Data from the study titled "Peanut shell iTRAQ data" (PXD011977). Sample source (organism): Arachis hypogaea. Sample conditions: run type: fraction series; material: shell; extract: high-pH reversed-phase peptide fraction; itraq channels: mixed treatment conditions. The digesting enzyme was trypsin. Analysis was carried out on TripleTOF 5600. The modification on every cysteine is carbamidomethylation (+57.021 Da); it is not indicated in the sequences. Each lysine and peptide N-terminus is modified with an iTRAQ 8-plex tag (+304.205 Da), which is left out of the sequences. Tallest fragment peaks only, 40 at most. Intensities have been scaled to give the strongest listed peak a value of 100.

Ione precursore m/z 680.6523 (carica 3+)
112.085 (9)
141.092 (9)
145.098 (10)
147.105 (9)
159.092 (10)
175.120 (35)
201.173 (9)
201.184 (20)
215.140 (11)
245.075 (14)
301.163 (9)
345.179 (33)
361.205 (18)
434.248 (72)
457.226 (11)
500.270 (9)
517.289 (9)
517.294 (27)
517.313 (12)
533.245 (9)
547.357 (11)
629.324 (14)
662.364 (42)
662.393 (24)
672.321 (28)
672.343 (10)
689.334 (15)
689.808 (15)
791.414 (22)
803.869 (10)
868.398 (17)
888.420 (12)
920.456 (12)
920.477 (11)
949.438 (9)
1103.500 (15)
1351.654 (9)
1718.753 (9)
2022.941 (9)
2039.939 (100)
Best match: EIDEESQTDGDRWR
Conf.: 0.99
Could also be: none found
Modified residues: only the fixed ones | Formula: C77[13C]7H130N25[15N]O33 | Bond coverage: 8 of 13 | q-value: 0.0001 | Source protein: Ribulose bisphosphate carboxylase/oxygenase activase, chloroplastic (Ahy_A03g011375, A0A445DQJ5) | Position in protein: 135-148 | Organism: Arachis hypogaea | Stretches of unproven order: I2-D3, S6-D9, G10-D11
Marked peaks: 175.120 = y1, 361.205 = y2, 517.294 = y3, 689.334 = y5, 345.179 = y5²⁺, 689.808 = y11²⁺, 803.869 = y13²⁺, 434.248 = b1, 662.364 = b3, 791.414 = b4, 920.456 = b5, 500.270 = y3-NH3, 672.321 = y5-NH3, 1103.500 = y9-NH3, 159.092 = Imm-W